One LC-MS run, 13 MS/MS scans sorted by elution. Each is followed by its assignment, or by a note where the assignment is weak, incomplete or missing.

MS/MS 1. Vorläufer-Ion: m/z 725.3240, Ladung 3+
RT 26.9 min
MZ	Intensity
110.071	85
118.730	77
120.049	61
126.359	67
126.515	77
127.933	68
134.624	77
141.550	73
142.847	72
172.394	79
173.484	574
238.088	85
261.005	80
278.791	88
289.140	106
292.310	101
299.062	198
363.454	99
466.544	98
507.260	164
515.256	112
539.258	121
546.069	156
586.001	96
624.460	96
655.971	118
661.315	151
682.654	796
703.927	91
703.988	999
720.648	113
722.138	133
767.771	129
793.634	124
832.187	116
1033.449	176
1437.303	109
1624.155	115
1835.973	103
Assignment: unassigned

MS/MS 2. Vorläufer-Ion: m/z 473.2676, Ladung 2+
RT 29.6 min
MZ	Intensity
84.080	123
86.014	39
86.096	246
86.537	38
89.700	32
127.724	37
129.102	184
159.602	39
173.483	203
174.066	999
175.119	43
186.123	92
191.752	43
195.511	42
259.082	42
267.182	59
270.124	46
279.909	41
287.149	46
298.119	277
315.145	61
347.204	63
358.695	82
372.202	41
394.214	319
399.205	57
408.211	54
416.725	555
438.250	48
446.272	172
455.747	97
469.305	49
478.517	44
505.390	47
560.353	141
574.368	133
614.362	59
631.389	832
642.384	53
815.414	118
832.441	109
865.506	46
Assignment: no confident match

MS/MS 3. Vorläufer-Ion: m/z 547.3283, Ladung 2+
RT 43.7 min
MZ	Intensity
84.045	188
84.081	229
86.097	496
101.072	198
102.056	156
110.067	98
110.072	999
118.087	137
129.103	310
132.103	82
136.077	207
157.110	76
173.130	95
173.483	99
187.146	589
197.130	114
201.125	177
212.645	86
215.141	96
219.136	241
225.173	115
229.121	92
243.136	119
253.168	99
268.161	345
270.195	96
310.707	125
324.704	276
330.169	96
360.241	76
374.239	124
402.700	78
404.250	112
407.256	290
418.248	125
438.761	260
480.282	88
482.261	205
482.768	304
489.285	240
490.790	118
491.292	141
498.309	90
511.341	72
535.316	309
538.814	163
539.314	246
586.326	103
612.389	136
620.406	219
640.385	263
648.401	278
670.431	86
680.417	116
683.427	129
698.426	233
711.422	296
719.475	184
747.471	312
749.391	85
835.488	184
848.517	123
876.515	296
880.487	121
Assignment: RLHQLLDLS-[Amidated]
Match confidence: 65%
Close rivals: n/a
Peak labels:
110.072	imm H
86.097	imm L/I
268.161	b4++
535.316	b4
876.515	b7
407.256	b3
648.401	b5
324.704	b5++
438.761	b7++
620.406	a5
101.072	imm Q
84.045	imm Q-NH3
848.517	a7
253.168	b2-NH3
270.195	b2

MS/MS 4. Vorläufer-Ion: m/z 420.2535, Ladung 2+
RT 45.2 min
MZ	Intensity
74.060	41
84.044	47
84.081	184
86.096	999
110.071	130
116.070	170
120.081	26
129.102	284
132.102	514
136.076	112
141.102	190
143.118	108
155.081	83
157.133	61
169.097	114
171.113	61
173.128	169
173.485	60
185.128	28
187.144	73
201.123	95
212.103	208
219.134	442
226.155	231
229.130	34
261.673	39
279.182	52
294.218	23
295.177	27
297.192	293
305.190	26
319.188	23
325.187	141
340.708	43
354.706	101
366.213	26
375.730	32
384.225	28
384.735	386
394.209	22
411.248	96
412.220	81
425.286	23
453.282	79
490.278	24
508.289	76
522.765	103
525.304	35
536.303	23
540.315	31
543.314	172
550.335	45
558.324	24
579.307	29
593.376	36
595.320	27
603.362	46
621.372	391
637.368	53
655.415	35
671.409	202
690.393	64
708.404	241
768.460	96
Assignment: APKPGGLSL
Match confidence: 90%
Close rivals: n/a
Backbone bonds with an ion: 6 of 8 | Stretches of unproven order: P4-G6
Peak labels:
86.096	imm L/I
132.102	y1
219.134	y2
621.372	b7
384.735	y8++
297.192	b3
708.404	b8
226.155	internal-PK
212.103	internal-PGG
671.409	y7
141.102	a2
84.081	imm K-NH3
543.314	y6
325.187	internal-PGGL
169.097	b2
143.118	internal-GL-CO
354.706	b8++
411.248	p-H2O++
768.460	y8
201.123	y2-H2O
155.081	internal-PG
412.220	internal-PGGLS
508.289	b6
690.393	b8-H2O
171.113	internal-GL
279.182	b3-H2O
603.362	b7-H2O
550.335	internal-PKPGGL
593.376	a7
525.304	y6-H2O
375.730	y8-H2O++
490.278	b6-H2O

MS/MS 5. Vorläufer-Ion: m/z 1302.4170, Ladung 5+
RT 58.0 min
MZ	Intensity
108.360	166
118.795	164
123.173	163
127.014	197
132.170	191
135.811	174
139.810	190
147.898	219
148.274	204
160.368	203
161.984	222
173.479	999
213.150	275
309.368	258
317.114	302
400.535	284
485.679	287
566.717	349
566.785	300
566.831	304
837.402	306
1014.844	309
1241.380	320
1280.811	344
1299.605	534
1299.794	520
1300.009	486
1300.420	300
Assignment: no reliable match

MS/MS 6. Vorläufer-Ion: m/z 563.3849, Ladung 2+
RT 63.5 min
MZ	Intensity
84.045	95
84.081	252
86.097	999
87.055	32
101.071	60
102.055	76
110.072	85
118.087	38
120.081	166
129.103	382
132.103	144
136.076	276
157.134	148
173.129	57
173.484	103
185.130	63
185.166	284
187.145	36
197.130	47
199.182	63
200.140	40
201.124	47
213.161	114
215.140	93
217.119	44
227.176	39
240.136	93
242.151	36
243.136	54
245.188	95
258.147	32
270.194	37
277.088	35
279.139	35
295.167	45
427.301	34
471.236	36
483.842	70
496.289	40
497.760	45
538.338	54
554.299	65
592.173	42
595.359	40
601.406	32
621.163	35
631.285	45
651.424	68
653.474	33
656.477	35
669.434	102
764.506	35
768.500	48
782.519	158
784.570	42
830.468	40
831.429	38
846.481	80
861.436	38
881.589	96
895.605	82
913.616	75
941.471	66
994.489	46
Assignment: VLEKGKLILL
Match confidence: 95%
Close rivals: n/a
Backbone bonds with an ion: 6 of 9 | Stretches of unproven order: V1-L2, G5-L7
Peak labels:
86.097	imm L/I
185.166	a2
84.081	imm K-NH3
132.103	y1
213.161	b2
881.589	b8
84.045	imm E-H2O
245.188	y2
895.605	y8-H2O
102.055	imm E
913.616	y8
768.500	b7
784.570	y7
227.176	y2-H2O
656.477	y6

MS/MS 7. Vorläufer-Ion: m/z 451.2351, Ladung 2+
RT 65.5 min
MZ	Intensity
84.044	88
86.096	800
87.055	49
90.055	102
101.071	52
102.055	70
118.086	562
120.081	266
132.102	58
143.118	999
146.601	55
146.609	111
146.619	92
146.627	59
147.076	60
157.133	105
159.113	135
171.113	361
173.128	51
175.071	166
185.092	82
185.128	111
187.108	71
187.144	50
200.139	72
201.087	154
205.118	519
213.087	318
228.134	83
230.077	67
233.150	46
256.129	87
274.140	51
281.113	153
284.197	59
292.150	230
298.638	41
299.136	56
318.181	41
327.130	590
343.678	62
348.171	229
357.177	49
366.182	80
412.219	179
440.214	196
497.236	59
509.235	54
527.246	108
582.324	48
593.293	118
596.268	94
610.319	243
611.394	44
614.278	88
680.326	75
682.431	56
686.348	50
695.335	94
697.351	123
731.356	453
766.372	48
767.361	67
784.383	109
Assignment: GLPDNISSV
Match confidence: 90%
Close rivals: n/a
Backbone bonds with an ion: 5 of 8 | Stretches of unproven order: G1-L2, P3-N5
Peak labels:
143.118	a2
86.096	imm L/I
327.130	internal-PDN
118.086	y1
205.118	y2
731.356	y7
171.113	b2
213.087	internal-PD
610.319	b6
292.150	y3
440.214	internal-LPDN
175.071	internal-SS
697.351	b7
593.293	b6-NH3
784.383	b8
527.246	internal-PDNIS
614.278	internal-PDNISS
228.134	internal-NI
185.092	internal-PD-CO
680.326	b7-NH3
200.139	internal-NI-CO
187.108	y2-H2O
230.077	internal-DN
767.361	b8-NH3
147.076	internal-SS-CO
497.236	b5
274.140	y3-H2O
87.055	imm N
766.372	b8-H2O
582.324	a6

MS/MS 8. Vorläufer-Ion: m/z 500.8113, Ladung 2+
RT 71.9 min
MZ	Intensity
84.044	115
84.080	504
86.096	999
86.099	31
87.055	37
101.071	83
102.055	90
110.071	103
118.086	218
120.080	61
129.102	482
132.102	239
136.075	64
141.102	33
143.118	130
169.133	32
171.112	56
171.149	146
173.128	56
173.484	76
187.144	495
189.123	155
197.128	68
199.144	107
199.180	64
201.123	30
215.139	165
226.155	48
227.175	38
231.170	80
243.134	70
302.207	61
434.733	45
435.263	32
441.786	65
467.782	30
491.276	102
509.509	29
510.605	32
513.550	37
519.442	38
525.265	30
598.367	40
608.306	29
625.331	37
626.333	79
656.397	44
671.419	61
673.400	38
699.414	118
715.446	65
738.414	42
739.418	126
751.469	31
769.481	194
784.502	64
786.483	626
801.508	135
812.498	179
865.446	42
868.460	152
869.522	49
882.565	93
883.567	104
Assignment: TLASRGILGL
Match confidence: 90%
Close rivals: n/a
Backbone bonds with an ion: 5 of 9 | Stretches of unproven order: T1-L2, S4-I7
Peak labels:
86.096	imm L/I
786.483	y8
187.144	a2
132.102	y1
812.498	b8
215.139	b2
189.123	y2
699.414	b7
197.128	b2-H2O
715.446	y7
784.502	a8
199.180	internal-IL-CO
671.419	a7
302.207	y3
171.112	y2-H2O
869.522	b9
227.175	internal-IL
435.263	b9++

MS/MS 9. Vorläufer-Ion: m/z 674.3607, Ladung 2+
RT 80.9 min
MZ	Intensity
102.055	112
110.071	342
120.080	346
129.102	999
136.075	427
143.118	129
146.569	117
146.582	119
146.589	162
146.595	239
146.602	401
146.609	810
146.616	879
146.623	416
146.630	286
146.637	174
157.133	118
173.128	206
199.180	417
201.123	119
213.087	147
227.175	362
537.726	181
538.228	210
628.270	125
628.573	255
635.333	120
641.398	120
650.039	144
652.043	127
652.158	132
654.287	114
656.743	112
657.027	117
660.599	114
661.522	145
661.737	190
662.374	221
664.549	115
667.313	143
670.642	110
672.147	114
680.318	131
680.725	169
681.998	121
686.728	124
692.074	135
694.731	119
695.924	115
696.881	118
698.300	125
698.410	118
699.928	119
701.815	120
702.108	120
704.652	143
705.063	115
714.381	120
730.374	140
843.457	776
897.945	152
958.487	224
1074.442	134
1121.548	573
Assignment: no confident match

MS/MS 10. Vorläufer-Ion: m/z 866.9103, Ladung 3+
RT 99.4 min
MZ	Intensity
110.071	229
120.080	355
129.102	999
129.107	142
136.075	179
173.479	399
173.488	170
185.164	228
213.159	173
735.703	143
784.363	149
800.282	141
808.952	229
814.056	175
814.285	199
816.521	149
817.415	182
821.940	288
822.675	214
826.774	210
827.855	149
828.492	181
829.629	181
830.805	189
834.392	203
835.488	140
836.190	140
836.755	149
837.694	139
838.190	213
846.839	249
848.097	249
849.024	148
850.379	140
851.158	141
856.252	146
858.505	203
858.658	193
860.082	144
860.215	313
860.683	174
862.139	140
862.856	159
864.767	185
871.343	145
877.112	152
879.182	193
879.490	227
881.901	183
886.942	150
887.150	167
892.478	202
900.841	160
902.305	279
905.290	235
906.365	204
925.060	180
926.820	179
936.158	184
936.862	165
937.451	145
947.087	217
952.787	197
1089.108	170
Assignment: not identified

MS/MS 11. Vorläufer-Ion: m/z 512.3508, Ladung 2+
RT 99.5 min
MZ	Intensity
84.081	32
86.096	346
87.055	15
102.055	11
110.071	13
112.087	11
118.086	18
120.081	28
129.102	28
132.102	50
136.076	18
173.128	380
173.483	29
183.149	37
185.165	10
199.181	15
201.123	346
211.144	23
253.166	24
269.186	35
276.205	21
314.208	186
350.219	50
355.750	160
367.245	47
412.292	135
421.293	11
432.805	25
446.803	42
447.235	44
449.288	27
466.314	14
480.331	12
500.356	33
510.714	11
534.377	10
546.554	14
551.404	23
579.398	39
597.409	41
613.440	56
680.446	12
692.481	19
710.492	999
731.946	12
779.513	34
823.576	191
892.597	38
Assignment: SILPVILRL
Match confidence: 85%
Close rivals: n/a
Backbone bonds with an ion: 4 of 8 | Stretches of unproven order: S1-I2, V5-R8
Peak labels:
710.492	y6
173.128	a2
86.096	imm L/I
201.123	b2
823.576	y7
314.208	b3
355.750	y6++
412.292	y7++
613.440	y5
132.102	y1
446.803	b8++
579.398	internal-PVILR
892.597	b8
183.149	internal-LP-CO
211.144	internal-LP
112.087	imm R-NH3

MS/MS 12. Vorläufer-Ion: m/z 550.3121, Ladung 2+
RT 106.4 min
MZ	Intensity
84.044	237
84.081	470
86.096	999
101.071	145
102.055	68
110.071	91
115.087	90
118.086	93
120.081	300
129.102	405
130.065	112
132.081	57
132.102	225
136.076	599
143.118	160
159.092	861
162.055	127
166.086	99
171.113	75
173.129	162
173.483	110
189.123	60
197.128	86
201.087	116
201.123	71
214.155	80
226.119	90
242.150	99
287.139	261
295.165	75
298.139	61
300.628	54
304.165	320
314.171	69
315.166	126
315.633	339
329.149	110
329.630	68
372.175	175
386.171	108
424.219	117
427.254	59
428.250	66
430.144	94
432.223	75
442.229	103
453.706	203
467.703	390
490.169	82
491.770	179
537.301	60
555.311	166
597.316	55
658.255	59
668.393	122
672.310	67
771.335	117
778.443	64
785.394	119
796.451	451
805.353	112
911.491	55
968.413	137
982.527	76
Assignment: QIAEIIQWV
Match confidence: 95%
Close rivals: n/a
Backbone bonds with an ion: 6 of 8 | Stretches of unproven order: Q1-I2, A3-E4
Peak labels:
86.096	imm L/I
159.092	imm W
796.451	b7
304.165	y2
84.044	imm E-H2O
555.311	b5
101.071	a1
668.393	b6
424.219	b4-H2O
442.229	b4
242.150	b2
118.086	y1
214.155	a2
982.527	b8
432.223	y3
314.171	internal-IAE
102.055	imm E
778.443	b7-H2O
537.301	b5-H2O
427.254	internal-IAEI

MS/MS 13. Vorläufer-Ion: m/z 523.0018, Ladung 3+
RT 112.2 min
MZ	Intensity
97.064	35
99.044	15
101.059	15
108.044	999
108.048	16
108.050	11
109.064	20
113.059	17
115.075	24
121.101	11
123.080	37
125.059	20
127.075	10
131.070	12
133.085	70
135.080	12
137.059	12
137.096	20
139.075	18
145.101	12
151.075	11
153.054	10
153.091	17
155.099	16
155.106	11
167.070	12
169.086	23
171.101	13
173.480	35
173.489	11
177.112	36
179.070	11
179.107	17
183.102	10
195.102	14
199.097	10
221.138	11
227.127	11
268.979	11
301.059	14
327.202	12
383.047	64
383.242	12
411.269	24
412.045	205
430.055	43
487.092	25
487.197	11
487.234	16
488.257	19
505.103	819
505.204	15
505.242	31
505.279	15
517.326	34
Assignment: none found

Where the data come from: This one is from Homo sapiens. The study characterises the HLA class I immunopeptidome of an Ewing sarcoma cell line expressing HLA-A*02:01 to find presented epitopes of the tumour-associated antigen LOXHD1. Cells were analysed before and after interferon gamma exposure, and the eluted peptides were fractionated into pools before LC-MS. Recorded for this sample: run type: fraction series; strain: SK-N-MC expressing HLA-A*02:01; material: cells; health: Ewing sarcoma; treatment: interferon gamma; dose: 100 IU/mL; time: 24 h; extract: HLA class I peptides (bb7.2 immunoprecipitation); fraction: 7. Keep in mind that nobody digested this sample with a protease before measuring it. Setup: Orbitrap Fusion, HCD.